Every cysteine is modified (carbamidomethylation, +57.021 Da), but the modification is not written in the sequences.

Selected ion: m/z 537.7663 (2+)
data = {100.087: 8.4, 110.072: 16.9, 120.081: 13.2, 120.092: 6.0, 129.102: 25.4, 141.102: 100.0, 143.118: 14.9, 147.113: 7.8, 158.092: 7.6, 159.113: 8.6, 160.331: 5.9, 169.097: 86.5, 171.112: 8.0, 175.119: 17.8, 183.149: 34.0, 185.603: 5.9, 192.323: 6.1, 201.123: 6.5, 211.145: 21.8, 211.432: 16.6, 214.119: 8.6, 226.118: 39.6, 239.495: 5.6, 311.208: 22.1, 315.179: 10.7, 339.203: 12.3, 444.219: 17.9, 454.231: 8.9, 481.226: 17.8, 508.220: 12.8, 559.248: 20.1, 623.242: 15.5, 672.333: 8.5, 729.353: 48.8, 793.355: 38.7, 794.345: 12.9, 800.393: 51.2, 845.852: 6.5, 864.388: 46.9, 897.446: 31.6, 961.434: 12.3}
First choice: IPAGIDEGM(ox)R
Confidence: secure
Mods: oxidation on M9
Chemical formula: C44H75N13O16S
Calculated mass: 1073.5175 Da
Matched intensity: 57%
Bond coverage: 7 of 9
Protein match: Chaperone protein DnaJ (dnaJ, Q0K758)
Residues: 226-235
Protein's organism: Cupriavidus necator
Precursor neutral mass: 1073.518 Da
Order taken from the database: E7-M9
Assignments: 800.393 [y8-CH4SO], 729.353 [y7-CH4SO], 864.388 [y8], 226.118 [int. PAG], 793.355 [y7], 183.149 [a2], 897.446 [y9-CH4SO], 311.208 [a4], 211.145 [b2], 559.248 [y5-CH4SO], 444.219 [y4-CH4SO], 175.119 [y1], 481.226 [y9 2+], 623.242 [y5], 508.220 [y4], 339.203 [b4], 961.434 [y9], 315.179 [y3-CH4SO], 454.231 [int. PAGID], 672.333 [y6-CH4SO], 158.092 [y1-NH3]

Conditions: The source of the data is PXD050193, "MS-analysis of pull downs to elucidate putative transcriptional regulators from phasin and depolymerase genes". Sample species: Cupriavidus necator H16. Biotinylated promoter DNA on streptavidin magnetic beads pulled down proteins from French-press lysates. Eluates were separated by SDS-PAGE, then in-gel reduced, alkylated and trypsin-digested, and desalted on C18 StageTips. Analysis used a 50 cm C18 nanoLC column on a Q Exactive HF, DDA top10 HCD. Sample conditions: strain: Re2058/pCB113 (derived from H16); material: promoter pull-down eluate from crude protein extract; medium: mineral salts medium with canola oil and urea; treatment: promoter DNA pull-down. For digestion, trypsin was used. The instrument was Q Exactive HF. Fragment m/z values are singly charged equivalents where a charge could be assigned, and as recorded otherwise.